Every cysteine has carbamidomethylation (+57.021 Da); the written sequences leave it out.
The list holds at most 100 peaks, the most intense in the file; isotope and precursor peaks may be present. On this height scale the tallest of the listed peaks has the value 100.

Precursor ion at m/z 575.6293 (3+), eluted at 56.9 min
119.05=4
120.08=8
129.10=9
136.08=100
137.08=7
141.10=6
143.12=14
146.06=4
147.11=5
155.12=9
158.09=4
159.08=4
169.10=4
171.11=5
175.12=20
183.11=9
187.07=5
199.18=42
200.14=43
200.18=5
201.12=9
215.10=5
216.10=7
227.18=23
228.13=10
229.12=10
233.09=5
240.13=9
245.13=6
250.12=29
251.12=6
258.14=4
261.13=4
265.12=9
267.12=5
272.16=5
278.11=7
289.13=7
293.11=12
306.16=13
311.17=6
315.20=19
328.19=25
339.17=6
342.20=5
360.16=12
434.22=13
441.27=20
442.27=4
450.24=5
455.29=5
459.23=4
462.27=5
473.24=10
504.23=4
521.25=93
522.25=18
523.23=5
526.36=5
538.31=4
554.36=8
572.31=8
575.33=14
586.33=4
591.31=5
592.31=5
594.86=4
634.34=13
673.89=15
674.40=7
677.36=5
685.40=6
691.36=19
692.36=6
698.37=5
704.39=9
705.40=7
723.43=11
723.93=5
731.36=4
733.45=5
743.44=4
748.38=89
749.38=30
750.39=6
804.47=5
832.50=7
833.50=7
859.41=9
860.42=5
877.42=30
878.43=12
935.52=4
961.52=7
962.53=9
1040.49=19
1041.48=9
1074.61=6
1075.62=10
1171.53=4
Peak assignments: y1 +R = 175.12; y2 +M = 306.16; y3 +Q = 434.22; y4 +S = 521.25; y4++ = 261.13; y5 +I = 634.34; y6 +G = 691.36; y7 +G = 748.38; y8 +E = 877.42; y9 +Y = 1040.49; y10 +M = 1171.53; b2 +LI = 227.18; b4 +VD = 441.27; b5 +L = 554.36; b6 +M = 685.40; y1-NH3 = 158.09; y2-NH3 = 289.13; y4-NH3 = 504.23; y7-NH3 = 731.36; y8-H2O = 859.41; a2 = 199.18; a5 = 526.36; internal-GI-CO = 143.12; internal-EG-CO = 159.08; internal-GI = 171.11; internal-IS-H2O = 183.11; internal-EG = 187.07; internal-IS = 201.12; internal-VD = 215.10; internal-SQ = 216.10; internal-GGI = 228.13; internal-DL = 229.12; internal-GIS-H2O = 240.13; internal-LM = 245.13; internal-GIS = 258.14; internal-YE-CO = 265.12; internal-YE = 293.11; internal-IVD = 328.19; internal-DLM = 360.16; internal-VDLM = 459.23; immonium Y = 136.08; immonium Y iso1 = 137.08; a2 iso1 = 200.18; b4 iso1 = 442.27; y4 iso1 = 522.25; y6 iso1 = 692.36; y7 iso1 = 749.38; y7 iso2 = 750.39; y8-H2O iso1 = 860.42; y8 iso1 = 878.43; y9 iso1 = 1041.48
Putative peptide: LIVDLMYEGGISQMR
Posterior probability: 0.99
Modifications: none
Precursor mass error: +1.4 ppm
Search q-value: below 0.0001
Source protein: Ketol-acid reductoisomerase (NADP(+)) (ilvC, Q0RDI8)
Location: 234-248
Taxon: Frankia alni
Neutral mass: 1723.866 Da

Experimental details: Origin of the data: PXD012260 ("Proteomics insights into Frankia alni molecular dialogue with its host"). The sample was taken from Frankia alni ACN14a. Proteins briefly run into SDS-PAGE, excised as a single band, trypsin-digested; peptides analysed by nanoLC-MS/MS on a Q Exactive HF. Sample details: strain: ACN14a. The protease used was trypsin.